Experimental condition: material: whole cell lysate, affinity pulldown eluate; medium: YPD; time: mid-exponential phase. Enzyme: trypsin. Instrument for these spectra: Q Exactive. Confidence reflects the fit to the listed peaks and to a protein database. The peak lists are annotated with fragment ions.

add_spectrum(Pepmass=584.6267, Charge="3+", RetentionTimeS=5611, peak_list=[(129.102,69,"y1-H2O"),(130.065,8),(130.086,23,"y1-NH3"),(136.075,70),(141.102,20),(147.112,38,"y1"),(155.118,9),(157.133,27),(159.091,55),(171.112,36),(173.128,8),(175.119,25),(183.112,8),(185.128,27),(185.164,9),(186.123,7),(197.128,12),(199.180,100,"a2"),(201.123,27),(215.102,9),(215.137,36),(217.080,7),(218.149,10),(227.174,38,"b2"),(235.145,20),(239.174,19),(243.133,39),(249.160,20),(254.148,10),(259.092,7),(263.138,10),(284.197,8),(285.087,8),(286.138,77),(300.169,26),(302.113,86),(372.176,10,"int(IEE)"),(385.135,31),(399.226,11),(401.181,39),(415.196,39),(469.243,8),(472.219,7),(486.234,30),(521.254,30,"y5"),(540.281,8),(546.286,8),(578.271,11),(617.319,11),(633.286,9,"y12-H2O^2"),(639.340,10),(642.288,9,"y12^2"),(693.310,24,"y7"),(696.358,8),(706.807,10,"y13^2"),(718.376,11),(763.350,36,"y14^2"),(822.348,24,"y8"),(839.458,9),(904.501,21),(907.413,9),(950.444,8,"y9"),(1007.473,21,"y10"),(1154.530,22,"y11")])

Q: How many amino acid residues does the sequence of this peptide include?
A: Number of residues: 16.

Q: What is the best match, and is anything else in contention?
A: LIIEEFGKEGN(+0.98)STGEK
Chance of being right: 98%

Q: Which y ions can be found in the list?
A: y1, y5, y7, y8, y9, y10, y11, y12, y13 and y14.

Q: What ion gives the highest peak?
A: m/z: 199.180 | Ion: a2 | Description: the first 2 residues (LI), charge 1+, minus CO

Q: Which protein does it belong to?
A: [NU+] prion formation protein 1 (NEW1, Q08972), residues 163 to 178.

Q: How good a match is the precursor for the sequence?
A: Computed m/z 584.6281, giving -2.4 ppm error.